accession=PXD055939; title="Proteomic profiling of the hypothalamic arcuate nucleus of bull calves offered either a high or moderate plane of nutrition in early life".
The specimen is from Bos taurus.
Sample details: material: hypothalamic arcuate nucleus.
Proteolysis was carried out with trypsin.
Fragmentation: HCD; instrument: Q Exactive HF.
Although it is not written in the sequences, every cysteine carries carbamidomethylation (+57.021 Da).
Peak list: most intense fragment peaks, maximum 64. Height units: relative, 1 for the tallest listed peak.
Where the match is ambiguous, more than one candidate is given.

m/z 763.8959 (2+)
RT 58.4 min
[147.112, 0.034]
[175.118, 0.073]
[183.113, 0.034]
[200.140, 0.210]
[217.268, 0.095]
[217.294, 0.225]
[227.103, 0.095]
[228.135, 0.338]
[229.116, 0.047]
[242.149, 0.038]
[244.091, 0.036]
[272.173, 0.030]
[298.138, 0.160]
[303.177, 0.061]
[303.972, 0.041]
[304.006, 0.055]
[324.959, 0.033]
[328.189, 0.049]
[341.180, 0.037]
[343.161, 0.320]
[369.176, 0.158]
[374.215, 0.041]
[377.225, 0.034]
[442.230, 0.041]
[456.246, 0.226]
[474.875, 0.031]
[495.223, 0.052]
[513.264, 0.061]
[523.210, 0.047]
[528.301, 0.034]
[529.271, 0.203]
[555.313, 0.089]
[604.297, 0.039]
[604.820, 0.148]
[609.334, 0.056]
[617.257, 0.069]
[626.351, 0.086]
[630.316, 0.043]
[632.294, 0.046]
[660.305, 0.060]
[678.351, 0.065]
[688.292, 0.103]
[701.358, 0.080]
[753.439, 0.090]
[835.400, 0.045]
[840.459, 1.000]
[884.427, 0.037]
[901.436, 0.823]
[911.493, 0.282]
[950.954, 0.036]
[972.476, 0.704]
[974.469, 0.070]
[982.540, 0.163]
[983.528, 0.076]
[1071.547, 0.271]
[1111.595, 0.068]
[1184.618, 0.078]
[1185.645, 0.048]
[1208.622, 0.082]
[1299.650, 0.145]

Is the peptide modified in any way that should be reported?
No reportable modification.

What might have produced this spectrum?
1) NLDLVAPTAEEAQR (confidence 99%)

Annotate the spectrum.
y1 = 175.118, a2 = 200.140, b2 = 228.135, internal LD = 229.116, y2 = 303.177, internal DLV = 328.189, internal APTA = 341.180, b3 = 343.161, y3 = 374.215, b4 = 456.246, b5 = 555.313, b6 = 626.351, y5 = 632.294, y8 = 901.436, y9 = 972.476, y10 = 1071.547, y11 = 1184.618, y12 = 1299.650
Probably co-isolated: GDFPEAAPLTPEQR, charge 2, m/z 764.38; its peaks: y4 = 529.271, b6 = 617.257, y5 = 630.316, b7 = 688.292, y7 = 840.459, y8 = 911.493, y11 = 1208.622